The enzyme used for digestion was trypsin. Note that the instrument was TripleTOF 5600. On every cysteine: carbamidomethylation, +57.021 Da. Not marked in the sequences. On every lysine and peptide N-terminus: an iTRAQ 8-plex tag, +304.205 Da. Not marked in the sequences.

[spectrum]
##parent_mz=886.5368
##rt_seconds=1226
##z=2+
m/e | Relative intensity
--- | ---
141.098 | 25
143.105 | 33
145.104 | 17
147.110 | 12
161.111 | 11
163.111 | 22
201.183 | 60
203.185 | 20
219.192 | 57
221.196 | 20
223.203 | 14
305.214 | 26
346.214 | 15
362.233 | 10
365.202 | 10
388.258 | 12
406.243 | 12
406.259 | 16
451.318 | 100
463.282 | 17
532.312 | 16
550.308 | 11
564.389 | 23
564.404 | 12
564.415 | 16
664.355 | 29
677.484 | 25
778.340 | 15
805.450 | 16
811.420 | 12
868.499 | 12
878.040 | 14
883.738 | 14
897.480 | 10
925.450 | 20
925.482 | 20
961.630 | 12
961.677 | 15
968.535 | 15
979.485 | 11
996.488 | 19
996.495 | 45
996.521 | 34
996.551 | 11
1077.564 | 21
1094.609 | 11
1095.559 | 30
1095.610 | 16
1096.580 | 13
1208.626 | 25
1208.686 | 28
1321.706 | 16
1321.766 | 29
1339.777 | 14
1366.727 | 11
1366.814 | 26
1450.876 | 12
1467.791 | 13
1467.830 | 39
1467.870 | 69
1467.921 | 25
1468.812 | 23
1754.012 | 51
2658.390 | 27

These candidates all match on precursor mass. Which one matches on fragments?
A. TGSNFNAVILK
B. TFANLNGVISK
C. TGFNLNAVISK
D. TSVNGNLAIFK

A
b and y ions matched in the spectrum: 14 for A, 4 for B, 5 for C and 4 for D.

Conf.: high
Assignments:
* 451.318 = y1 +K
* 564.404 = y2 +L
* 677.484 = y3 +I
* 961.630 = y6 +NAV
* 1366.814 = y10
* 406.259 = b1 +T
* 463.282 = b2 +G
* 550.308 = b3 +S
* 664.355 = b4 +N
* 811.420 = b5 +F
* 925.482 = b6 +N
* 996.495 = b7 +A
* 1095.559 = b8 +V
* 1321.766 = b10 +IL
* 532.312 = b3-H2O
* 979.485 = b7-NH3
* 1077.564 = b8-H2O
* 305.214 = cleaved tag